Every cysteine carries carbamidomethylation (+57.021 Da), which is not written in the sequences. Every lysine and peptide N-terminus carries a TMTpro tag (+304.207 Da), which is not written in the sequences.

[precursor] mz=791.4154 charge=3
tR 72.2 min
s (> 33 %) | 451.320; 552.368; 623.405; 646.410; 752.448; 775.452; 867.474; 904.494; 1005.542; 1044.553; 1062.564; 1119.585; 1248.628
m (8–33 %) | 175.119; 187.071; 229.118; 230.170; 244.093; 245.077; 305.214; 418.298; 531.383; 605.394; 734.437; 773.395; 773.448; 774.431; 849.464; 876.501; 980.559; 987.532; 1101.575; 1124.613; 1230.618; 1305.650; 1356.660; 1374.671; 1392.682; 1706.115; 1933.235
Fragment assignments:
y2: 552.37
b5: 904.49
y1: 451.32
y5: 867.47
b6: 1005.54
y3: 623.41
b4: 775.45
b3: 646.41
b8: 1119.59
b7-18: 1044.55
y4: 752.45
b9: 1248.63
b7: 1062.56
b6-18: 987.53
b2: 531.38
b1: 418.30
b11-18: 1374.67
internal GE: 187.07
y5-18: 849.46
b10: 1305.65
y6: 980.56
y4-18: 734.44
b8-18: 1101.58
internal DE: 245.08
internal GGE: 244.09
b9-18: 1230.62
y8: 1124.61
intact tag: 305.21
b11: 1392.68
y3-18: 605.39
a5: 876.50
internal LD: 229.12
Peptide matches: {"LLDEETGGEGSLDEATK": "very strong, 99%"}
Modified residues: only the fixed ones; Monoisotopic mass: 2371.2252 Da

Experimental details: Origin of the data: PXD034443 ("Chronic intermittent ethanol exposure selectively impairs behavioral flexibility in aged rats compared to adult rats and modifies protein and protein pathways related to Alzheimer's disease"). Material from Rattus norvegicus was analysed. Sample details: material: hippocampus; time: young adult (8 weeks old at start); tmt mix: ethanol gavage and water gavage rats; fraction: 11. Proteolysis was carried out with trypsin. Note that the instrument was Q Exactive HF.